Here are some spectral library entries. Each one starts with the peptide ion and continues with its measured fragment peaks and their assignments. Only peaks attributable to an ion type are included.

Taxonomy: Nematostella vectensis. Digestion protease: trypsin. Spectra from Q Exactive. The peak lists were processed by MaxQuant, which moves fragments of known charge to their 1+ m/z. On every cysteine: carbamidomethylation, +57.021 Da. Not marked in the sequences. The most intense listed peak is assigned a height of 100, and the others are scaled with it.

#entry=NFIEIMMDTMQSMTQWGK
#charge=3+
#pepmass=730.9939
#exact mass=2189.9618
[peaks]
159.092=39 [immonium W]
204.134=25 [y2]
230.113=13 [int TQ]
234.123=65 [a2]
243.134=27 [int IE]
260.106=9 [int MQ]
262.118=42 [b2]
348.122=9 [int MDT]
358.179=8 [b3-NH3]
375.205=44 [b3]
390.211=46 [y3]
474.222=7 [y8-H2O(2+)]
501.247=8 [y4-NH3]
504.247=27 [b4]
518.271=10 [y4]
617.328=13 [b5]
619.322=38 [y5]
748.372=8 [b6]
750.362=30 [y6]
837.394=100 [y7]
948.432=15 [y8-NH3]
965.449=37 [y8]
1096.489=14 [y9]
1423.584=7 [b12-H2O]
Match probability: 0.99

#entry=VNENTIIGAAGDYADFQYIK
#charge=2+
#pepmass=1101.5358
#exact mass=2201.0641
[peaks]
214.119=7 [b2]
216.098=8 [int NT]
244.093=9 [int NE]
329.181=5 [int NTI]
343.162=7 [b3]
358.135=6 [int NEN]
423.260=8 [y3]
459.183=7 [int NENT]
540.241=9 [b5-H2O]
551.318=6 [y4]
558.253=10 [b5]
653.325=13 [b6-H2O]
654.314=14 [b6-NH3]
671.335=13 [b6]
698.386=21 [y5]
767.393=7 [b7-NH3]
813.411=9 [y6]
873.438=11 [y16(2+)]
884.453=7 [y7]
1047.515=17 [y8]
1162.538=6 [y9]
1219.561=33 [y10]
1290.600=35 [y11]
1361.642=18 [y12]
1418.658=100 [y13]
1531.741=72 [y14]
1644.824=18 [y15]
Match probability: 0.99

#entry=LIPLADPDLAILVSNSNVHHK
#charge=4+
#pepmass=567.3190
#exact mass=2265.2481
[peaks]
199.180=61 [a2]
227.176=29 [b2]
282.181=9 [int PLA]
284.171=10 [y2]
298.212=10 [int LAI]
397.208=59 [int PLAD]
421.230=11 [y3]
452.726=8 [y8-H2O(2+)]
510.291=8 [int PDLAI]
609.288=45 [int PLADPD]
721.369=12 [y6]
765.396=63 [y14-NH3(2+)]
835.421=16 [y7]
922.451=100 [y8]
1021.518=64 [y9]
1116.585=11 [y10-H2O]
1134.603=9 [y10]
1247.682=18 [y11]
1318.731=17 [y12]
1643.884=11 [y15]
Match probability: 0.99

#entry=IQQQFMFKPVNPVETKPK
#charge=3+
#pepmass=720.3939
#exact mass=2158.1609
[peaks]
169.134=11 [int PV-CO]
197.128=9 [int PV]
225.123=24 [b2-NH3]
226.155=12 [y2-H2O]
230.150=13 [int TK]
242.150=62 [b2]
244.166=35 [y2]
257.123=24 [int QQ]
276.170=12 [int FK]
311.170=8 [int PVN]
370.208=14 [b3]
404.193=8 [int QQF]
408.223=7 [int PVNP]
473.307=12 [y4]
602.349=14 [y5]
701.413=7 [y6]
798.474=55 [y7]
912.507=30 [y8]
1108.638=85 [y10]
1236.731=23 [y11]
1383.792=19 [y12]
1514.829=32 [y13]
1661.904=60 [y14]
1772.951=23 [y15-NH3]
1789.971=31 [y15]
1900.006=100 [y16-H2O]
1918.021=80 [y16]
2028.072=21 [y17-H2O]
2029.049=24 [y17-NH3]
Match probability: 0.99